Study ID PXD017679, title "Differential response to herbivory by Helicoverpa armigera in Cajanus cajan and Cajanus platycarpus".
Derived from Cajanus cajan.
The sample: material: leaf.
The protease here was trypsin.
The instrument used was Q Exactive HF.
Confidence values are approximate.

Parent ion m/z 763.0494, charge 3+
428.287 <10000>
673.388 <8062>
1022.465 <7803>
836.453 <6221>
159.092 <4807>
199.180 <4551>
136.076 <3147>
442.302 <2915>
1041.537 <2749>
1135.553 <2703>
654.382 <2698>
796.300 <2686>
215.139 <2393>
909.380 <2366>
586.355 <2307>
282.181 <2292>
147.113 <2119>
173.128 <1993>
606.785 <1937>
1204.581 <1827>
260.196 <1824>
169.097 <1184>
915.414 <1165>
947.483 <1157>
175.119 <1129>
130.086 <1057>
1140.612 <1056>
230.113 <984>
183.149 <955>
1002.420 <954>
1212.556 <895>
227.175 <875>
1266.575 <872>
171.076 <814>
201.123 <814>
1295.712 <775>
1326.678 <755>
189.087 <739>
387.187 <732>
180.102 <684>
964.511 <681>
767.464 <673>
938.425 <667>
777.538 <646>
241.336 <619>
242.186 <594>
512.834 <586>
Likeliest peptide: ILWANHGDDISTQYSGTPALK, confident, 99%
Formula: C102H155N27O33; Theoretical neutral mass: 2286.1281 Da; Share of listed intensity explained: 66%; Bonds covered: 10 of 20; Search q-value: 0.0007; Measured neutral mass: 2286.126 Da; Residues whose order the peaks leave open: W3-D9, S11-T12, G16-T17, P18-A19
Matched peaks: 147.11 [y1] | 260.20 [y2] | 428.29 [y4] | 586.36 [y6] | 673.39 [y7] | 836.45 [y8] | 964.51 [y9] | 227.18 [b2] | 1022.47 [b9] | 1135.55 [b10] | 130.09 [y1-NH3] | 242.19 [y2-H2O] | 947.48 [y9-NH3] | 1204.58 [b11-H2O] | 199.18 [a2] | 169.10 [internal-PA] | 171.08 [internal-ST-H2O] | 189.09 [internal-ST] | 230.11 [internal-TQ] | 282.18 [internal-PAL] | 136.08 [Y immonium] | 159.09 [W immonium]
Likely also present: SLGEVC[Carbamidomethyl]NLPDPVVK (2+, m/z 763.90): 201.12 [b2] | 387.19 [b4] | 442.30 [y4] | 654.38 [y6] | 767.46 [y7] | 1041.54 [y9] | 1140.61 [y10] | 1326.68 [y12]